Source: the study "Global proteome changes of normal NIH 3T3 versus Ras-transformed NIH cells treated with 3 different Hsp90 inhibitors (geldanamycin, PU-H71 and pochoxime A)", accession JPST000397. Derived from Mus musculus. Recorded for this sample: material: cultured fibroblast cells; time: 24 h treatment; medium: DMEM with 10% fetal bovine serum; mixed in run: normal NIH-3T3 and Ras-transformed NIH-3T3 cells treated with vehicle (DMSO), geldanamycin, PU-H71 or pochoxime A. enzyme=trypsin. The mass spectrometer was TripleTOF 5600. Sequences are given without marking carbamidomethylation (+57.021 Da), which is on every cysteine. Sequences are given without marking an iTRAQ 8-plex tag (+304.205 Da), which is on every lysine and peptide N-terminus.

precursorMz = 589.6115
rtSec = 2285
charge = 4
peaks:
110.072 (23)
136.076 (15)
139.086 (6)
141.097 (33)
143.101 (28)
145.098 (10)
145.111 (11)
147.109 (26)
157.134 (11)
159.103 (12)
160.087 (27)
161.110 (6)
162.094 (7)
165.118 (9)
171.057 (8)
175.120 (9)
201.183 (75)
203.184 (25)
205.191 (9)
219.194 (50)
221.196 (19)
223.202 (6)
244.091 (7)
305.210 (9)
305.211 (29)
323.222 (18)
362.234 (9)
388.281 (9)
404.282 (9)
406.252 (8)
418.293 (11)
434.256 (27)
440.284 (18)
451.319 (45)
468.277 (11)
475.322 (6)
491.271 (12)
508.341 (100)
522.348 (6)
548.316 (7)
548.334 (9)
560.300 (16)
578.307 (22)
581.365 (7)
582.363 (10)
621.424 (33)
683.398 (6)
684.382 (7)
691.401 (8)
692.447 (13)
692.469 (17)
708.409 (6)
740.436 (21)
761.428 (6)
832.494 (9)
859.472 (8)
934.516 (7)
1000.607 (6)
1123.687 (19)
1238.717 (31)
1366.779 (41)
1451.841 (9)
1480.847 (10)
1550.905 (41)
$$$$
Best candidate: EGSLKDQLALAIGK
Est. probability: 0.99
Monoisotopic mass: 2354.4301 Da | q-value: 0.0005 | From protein: Elongation factor Ts, mitochondrial (Tsfm, Q9CZR8) | Position in protein: 178-191 | Precursor neutral mass: 2354.417 Da
Peak identities: 305.211: cleaved tag, 434.256: b1, 451.319: y1, 491.271: b2, 508.341: y2, 560.300: b3-18, 578.307: b3, 621.424: y3, 691.401: b4, 692.469: y4, 740.436: b8^2, 832.494: b10^2, 1123.687: b5, 1238.717: b6, 1366.779: b7, 1550.905: b9